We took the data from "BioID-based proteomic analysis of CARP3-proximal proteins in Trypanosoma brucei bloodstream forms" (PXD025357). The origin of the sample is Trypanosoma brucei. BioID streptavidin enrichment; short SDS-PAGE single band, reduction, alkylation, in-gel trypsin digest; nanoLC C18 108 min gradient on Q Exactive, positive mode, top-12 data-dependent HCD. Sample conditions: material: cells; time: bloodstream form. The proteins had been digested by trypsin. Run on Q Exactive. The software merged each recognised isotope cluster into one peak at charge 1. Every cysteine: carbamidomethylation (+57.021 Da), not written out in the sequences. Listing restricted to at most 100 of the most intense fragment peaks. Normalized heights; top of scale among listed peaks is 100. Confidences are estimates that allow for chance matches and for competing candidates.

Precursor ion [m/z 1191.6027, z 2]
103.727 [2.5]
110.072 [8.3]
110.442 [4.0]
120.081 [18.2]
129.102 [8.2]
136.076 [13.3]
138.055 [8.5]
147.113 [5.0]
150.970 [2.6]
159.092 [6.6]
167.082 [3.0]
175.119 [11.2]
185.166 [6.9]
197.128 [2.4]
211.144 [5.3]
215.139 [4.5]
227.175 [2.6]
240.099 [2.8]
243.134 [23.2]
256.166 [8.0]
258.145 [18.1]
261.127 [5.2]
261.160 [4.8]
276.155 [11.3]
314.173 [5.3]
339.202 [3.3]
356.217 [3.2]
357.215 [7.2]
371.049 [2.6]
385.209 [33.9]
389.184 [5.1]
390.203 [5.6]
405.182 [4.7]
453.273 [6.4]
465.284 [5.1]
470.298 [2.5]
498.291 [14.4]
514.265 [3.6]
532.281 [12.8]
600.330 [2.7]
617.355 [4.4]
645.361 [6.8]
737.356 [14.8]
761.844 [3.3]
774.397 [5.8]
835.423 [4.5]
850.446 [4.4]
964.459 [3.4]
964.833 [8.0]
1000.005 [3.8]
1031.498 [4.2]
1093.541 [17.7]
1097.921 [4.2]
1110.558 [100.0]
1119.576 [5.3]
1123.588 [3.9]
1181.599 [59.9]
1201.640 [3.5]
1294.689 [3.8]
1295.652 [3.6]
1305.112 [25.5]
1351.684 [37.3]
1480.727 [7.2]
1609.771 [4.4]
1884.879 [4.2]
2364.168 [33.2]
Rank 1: AALELFEQEGLAPYLSRW[+31.9898]EK (high, 85%)
Modified residues: dioxidation on W18; Molecular formula: C109H164N26O34; Calculated monoisotopic mass: 2381.1903 Da; Precursor mass error: +0.2 ppm; Intensity explained: 68%; Backbone bonds with an ion: 14 of 19; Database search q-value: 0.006; Taxon: Escherichia coli; Order taken from the database: A1-L3, P13-Y14, S16-W18
Matched peaks:
F immonium	120.081
y1-H2O	129.102
Y immonium	136.076
y1	147.113
W immonium	159.092
internal LE-CO	215.139
internal LE	243.134
b3	256.166
y2-H2O	258.145
internal LF	261.160
y2	276.155
internal ALE	314.173
internal GLAP	339.202
internal LEL	356.217
a4	357.215
b4	385.209
internal ELF	390.203
a5	470.298
b5	498.291
b6	645.361
y5	737.356
b7	774.397
y6	850.446
b9	1031.498
y8-NH3	1093.541
y8	1110.558
y9	1181.599
y10	1294.689
y11	1351.684
y12	1480.727
y15	1884.879